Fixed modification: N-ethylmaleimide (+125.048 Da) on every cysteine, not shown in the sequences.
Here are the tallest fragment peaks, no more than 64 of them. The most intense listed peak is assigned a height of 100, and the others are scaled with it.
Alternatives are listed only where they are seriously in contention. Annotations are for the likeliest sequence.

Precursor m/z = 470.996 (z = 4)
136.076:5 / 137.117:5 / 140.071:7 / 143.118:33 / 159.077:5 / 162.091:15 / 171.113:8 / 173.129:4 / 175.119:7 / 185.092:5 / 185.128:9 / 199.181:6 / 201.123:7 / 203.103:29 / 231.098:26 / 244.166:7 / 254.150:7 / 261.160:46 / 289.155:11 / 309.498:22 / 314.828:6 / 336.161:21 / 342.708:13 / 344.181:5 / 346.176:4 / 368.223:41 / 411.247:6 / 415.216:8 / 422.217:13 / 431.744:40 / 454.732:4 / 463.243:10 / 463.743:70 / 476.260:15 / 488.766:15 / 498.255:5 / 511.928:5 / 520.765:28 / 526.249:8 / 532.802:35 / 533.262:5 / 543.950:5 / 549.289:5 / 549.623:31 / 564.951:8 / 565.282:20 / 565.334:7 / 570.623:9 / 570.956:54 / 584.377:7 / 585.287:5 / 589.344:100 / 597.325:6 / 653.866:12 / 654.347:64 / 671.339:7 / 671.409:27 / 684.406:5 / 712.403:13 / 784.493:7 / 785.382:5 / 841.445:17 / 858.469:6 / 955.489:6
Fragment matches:
| m/z | ion |
|---|---|
| 185.128 | y1 +R(+10) |
| 415.216 | y6^2 |
| 463.743 | y7^2 +P |
| 309.498 | y7^3 |
| 520.765 | y8^2 +N |
| 585.287 | y9^2 +E |
| 533.262 | y12^3 +R(+10)DF |
| 570.956 | y13^3 +I |
| 171.113 | b2 +GL |
| 565.334 | b5 +IR(+10)D |
| 712.403 | b6 +F |
| 841.445 | b7 +E |
| 955.489 | b8 +N |
| 511.928 | b13^3 |
| 431.744 | y7-CH4SO^2 |
| 488.766 | y8-CH4SO^2 |
| 143.118 | a2 |
| 684.406 | a6 |
| 136.076 | imm Y |
Candidates, best first:
- GLIR(+10)DFENPAR(+10)PM(ox)YR(+10): 0.99
Modifications: a heavy SILAC label on R4, a heavy SILAC label on R11, oxidation on M13 and a heavy SILAC label on R15
Elemental formula: C63[13C]18H127N13[15N]12O23S
Calculated monoisotopic mass: 1879.9505 Da
Matched intensity: 34%
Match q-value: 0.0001
Organism: Drosophila melanogaster
Order taken from the database: G1-L2, R4-D5, A10-M13

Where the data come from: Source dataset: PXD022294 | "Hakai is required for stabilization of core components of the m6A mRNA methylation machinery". Sample species: Drosophila melanogaster. The sample: strain: S2R+; material: cells; silac mix: Hakai knockdown (heavy) vs lacZ control knockdown (light), forward. Proteolysis was carried out with trypsin. Acquired on Q Exactive Plus with HCD.